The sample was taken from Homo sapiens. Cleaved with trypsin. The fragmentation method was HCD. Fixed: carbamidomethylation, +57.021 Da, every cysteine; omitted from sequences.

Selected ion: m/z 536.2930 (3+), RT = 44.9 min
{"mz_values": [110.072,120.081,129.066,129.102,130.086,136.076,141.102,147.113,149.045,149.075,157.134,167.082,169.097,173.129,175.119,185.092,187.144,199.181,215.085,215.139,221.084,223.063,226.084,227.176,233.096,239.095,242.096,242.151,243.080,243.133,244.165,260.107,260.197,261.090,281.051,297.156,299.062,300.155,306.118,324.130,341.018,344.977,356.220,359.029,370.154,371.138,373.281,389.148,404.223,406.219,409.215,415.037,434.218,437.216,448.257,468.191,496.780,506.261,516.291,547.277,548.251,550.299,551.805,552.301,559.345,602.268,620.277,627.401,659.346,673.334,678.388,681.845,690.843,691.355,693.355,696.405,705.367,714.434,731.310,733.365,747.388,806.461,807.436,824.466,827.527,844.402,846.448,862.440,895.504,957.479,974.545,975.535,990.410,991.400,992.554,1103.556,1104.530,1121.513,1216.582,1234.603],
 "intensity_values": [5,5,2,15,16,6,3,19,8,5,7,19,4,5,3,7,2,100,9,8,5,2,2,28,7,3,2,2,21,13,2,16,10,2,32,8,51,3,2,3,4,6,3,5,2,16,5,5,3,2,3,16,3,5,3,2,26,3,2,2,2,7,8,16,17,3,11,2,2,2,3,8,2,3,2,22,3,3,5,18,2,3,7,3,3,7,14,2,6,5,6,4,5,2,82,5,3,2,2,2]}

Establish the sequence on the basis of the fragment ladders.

The precursor, m/z 536.2930 with charge state 3+, has neutral mass 1605.857 Da.

y ladder (C-terminus first), start = water + proton (19.018):
y1 147.113: +128.095 = K
y2 260.197: +113.084 = L/I
y3 373.281: +113.084 = L/I
y(n) 559.345: +186.064 = possibly W, or A + D, or E + G
y(n) 696.405: +137.060 = H
y(n) 824.466: +128.061 = Q
y(n) 895.504: +71.038 = A
y(n) 992.554: +97.050 = P
Between the last y ion and the whole peptide (MH+): 614.31 = a gap that this step does not resolve

In the b series, reading runs from the N-terminus and begins at a proton (1.007):
b2 227.176: +226.169 = perhaps L/I + L/I
b3 356.220: +129.044 = perhaps E

The complement of y 992.554 lies 259.10 from b 356.220: possibly C(+57.02) + V, or M + Q

What the steps support is <226.169><129.044><259.10>PAQH<186.064>LLK; they leave the rest open. Any L could be I.

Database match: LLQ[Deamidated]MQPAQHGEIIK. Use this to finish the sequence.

LL accounts for the 226.169 gap (calc. 226.168).
Q[Deamidated] accounts for the 129.044 gap (calc. 129.043).
MQ accounts for the 259.10 gap (calc. 259.099).
GE accounts for the 186.064 gap (calc. 186.064).
Its calculated mass is 1605.855 Da, and the precursor gives 1605.857.

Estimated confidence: high
Also possible: LLQMQ[Deamidated]PAQHGEIIK [very low]
Peaks accounted for (top candidate): 110.072 -> imm(H) | 129.102 -> y1-H2O | 130.086 -> y1-NH3 | 141.102 -> internal PA-CO | 147.113 -> y1 | 169.097 -> internal PA | 187.144 -> y3 2+ | 199.181 -> a2 | 215.139 -> internal LQ[Deamidated]-CO | 227.176 -> b2 | 233.096 -> internal Q[Deamidated]M-CO | 243.133 -> internal LQ[Deamidated] | 260.107 -> internal MQ | 260.197 -> y2 | 261.090 -> internal Q[Deamidated]M | 297.156 -> internal QPA | 300.155 -> internal GEI | 306.118 -> internal HGE-H2O | 324.130 -> internal HGE | 356.220 -> b3 | 373.281 -> y3 | 389.148 -> internal Q[Deamidated]MQ | 404.223 -> y7-NH3 2+ | 434.218 -> internal PAQH | 437.216 -> internal HGEI | 448.257 -> y8 2+ | 496.780 -> y9 2+ | 551.805 -> y10-H2O 2+ | 552.301 -> y10-NH3 2+ | 559.345 -> y5 | 620.277 -> internal PAQHGE | 678.388 -> y6-H2O | 681.845 -> y12-H2O 2+ | 696.405 -> y6 | 747.388 -> y13 2+ | 807.436 -> y7-NH3 | 824.466 -> y7 | 895.504 -> y8 | 974.545 -> y9-H2O | 975.535 -> y9-NH3 | 992.554 -> y9 | 1216.582 -> b11-H2O